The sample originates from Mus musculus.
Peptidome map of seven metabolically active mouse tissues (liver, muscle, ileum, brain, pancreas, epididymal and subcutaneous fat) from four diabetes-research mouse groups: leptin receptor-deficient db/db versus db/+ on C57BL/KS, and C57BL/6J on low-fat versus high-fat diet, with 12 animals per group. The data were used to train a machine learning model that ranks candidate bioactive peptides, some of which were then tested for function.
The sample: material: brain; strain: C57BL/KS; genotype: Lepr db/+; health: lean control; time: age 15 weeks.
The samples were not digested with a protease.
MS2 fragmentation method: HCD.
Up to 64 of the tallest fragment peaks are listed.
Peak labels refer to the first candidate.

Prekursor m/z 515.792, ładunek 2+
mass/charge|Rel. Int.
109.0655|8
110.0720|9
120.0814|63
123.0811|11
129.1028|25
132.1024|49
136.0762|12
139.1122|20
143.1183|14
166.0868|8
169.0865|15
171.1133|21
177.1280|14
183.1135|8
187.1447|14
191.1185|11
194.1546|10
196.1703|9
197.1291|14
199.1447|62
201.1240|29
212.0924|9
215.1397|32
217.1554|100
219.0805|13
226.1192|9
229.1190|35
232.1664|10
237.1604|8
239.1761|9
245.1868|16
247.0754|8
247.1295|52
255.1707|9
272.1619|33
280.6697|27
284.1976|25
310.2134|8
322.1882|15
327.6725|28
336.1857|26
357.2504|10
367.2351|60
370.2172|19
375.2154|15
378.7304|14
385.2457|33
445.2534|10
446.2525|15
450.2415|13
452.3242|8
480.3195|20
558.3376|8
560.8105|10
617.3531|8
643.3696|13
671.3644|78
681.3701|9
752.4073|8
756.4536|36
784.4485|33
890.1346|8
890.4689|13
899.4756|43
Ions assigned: 132.1024 [y1] | 247.1295 [y2] | 375.2154 [b3] | 446.2525 [b4] | 671.3644 [b6] | 336.1857 [b6^2] | 784.4485 [b7] | 899.4756 [b8] | 450.2415 [b8^2] | 229.1190 [y2-H2O] | 327.6725 [b6-NH3^2] | 191.1185 [a2] | 643.3696 [a6] | 756.4536 [a7] | 120.0814 [imm F]
Suggested sequence: FARAPQLDL
Probability correct: 99%
Other possibilities: none
Calculated monoisotopic mass: 1029.5607 Da
Matched intensity: 37%
Cleavages seen: 5 of 8
Source protein: Secretogranin-1 (Chgb, P16014)
Protein positions: 589-597
Species: Mus musculus
Neutral mass: 1029.569 Da